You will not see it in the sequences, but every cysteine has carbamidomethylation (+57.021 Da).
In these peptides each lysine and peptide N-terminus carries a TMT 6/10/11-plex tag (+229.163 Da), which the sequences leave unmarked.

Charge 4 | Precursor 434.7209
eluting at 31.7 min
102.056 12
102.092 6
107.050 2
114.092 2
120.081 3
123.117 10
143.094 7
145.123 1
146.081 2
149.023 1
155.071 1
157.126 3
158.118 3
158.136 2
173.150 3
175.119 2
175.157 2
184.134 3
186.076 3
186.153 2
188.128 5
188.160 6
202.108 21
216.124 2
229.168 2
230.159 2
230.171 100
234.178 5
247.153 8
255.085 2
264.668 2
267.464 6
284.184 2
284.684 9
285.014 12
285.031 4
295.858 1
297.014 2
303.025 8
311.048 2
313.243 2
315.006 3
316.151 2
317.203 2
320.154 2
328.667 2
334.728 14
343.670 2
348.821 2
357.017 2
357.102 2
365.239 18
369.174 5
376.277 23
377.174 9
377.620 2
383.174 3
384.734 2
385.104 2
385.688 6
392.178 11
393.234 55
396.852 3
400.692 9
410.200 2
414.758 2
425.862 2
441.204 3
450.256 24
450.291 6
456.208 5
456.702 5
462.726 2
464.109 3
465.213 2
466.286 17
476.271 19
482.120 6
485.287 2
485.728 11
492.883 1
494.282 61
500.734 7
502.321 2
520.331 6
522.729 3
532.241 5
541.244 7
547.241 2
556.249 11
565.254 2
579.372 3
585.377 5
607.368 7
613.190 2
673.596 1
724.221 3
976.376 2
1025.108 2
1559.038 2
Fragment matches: none
Ranking: none found
Precursor neutral mass: 1734.854 Da

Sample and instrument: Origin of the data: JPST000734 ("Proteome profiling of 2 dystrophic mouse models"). Sample source (organism): Mus musculus. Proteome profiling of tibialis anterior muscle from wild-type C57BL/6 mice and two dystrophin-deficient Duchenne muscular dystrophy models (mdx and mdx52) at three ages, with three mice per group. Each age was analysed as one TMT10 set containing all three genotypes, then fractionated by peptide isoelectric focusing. Experimental condition: strain: C57BL/6 background; material: tibialis anterior muscle; health: mixed: healthy and Duchenne muscular dystrophy models; multiplexed genotypes: wild type, mdx, mdx52 (3 mice each); fraction: IEF fraction 49. enzyme=trypsin. MS instrument: Q Exactive | fragmentation: HCD.